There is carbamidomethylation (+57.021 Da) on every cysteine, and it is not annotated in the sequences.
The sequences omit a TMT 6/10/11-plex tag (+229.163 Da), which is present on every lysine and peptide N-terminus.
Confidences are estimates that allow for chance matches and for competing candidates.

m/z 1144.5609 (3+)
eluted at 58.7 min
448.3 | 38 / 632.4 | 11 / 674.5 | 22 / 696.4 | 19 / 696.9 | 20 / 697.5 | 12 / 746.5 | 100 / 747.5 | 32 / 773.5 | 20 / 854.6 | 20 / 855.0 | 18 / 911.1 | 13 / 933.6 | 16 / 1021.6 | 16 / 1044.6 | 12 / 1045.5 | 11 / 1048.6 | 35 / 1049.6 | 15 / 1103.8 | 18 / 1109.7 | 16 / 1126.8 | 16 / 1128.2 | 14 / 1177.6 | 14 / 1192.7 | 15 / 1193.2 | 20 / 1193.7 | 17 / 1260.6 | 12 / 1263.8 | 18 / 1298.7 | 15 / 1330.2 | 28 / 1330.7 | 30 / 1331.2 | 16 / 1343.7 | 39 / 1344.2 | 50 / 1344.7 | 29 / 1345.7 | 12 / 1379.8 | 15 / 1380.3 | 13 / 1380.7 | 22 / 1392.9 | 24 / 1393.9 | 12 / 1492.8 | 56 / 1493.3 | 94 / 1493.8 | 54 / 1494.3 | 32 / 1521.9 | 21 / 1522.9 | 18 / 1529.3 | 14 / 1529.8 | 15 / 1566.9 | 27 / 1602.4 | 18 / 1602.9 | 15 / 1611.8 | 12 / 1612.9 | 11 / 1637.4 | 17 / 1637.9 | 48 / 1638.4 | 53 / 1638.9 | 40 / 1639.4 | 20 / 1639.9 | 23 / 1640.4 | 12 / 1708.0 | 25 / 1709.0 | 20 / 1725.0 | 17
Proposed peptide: AFPEVCN[Deamidated]ETMMALWEECKPCLK (confidence 0.99)
Calculated monoisotopic mass: 3430.6712 Da | Error: -3.0 ppm | Matched intensity: 45% | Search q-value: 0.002 | Species: Mus musculus | Order not shown by the fragments: P3-E4, T9-A12, P19-K22
Ions assigned: {"b_2": 448.3, "y_3-17 or y_6(2+)": 632.4, "b_4": 674.5, "y_4": 746.5, "y_4 13C": 747.5, "b_5": 773.5, "y_10(2+)": 911.1, "b_6": 933.6, "y_21(3+)": 1044.6, "b_7": 1048.6, "b_7 13C": 1049.6, "y_5": 1103.8, "y_14(2+)": 1128.2, "b_8": 1177.6, "y_15(2+)": 1192.7, "b_9-18": 1260.6, "y_6": 1263.8, "y_17(2+)": 1330.2, "b_18(2+)": 1343.7, "y_18(2+)": 1379.8, "y_7": 1392.9, "y_7 13C": 1393.9, "y_20(2+)": 1492.8, "y_8": 1521.9, "y_8 13C": 1522.9, "b_12": 1611.8, "b_12 13C": 1612.9, "y_9": 1708.0, "y_9 13C": 1709.0, "b_13": 1725.0}

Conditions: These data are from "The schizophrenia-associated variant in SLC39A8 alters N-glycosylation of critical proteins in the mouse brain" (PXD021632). The sample comes from Mus musculus. Conditions of this sample: material: cerebral cortex; time: adult; extract: N-glycopeptides (HILIC and multi-lectin enrichment, PNGase F deglycosylated); fraction: 13. Protease for the digest: trypsin. Instrument = Orbitrap Fusion Lumos; fragmentation = CID. Fragment tolerance: 0.5 m/z.